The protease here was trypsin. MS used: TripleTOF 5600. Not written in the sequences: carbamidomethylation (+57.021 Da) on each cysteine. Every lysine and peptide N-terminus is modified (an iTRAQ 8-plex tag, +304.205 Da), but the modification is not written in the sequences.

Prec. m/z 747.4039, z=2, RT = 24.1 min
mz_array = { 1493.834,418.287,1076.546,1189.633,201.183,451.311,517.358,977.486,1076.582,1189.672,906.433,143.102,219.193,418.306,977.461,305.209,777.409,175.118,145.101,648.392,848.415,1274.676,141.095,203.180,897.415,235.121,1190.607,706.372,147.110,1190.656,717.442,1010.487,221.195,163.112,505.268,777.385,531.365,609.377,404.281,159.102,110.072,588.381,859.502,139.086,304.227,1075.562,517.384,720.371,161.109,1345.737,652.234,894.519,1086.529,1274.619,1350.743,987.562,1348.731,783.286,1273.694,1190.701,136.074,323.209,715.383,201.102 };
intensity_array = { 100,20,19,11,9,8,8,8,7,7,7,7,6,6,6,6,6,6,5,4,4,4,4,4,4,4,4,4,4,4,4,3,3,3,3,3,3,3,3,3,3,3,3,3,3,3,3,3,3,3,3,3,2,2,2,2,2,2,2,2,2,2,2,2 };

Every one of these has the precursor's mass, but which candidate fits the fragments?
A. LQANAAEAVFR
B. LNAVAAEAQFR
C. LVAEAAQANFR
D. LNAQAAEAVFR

Chosen: C (LVAEAAQANFR). Matched b and y ions by option: 2 for A, 2 for B, 10 for C and 2 for D.

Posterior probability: 0.99
Peak identities: y1 175.12; intact tag 305.21; b2 517.36; y6 706.37; b4 717.44; y7 777.41; b6 859.50; y8 906.43; y9 977.49; b7 987.56; y10 1076.55; parent 1493.83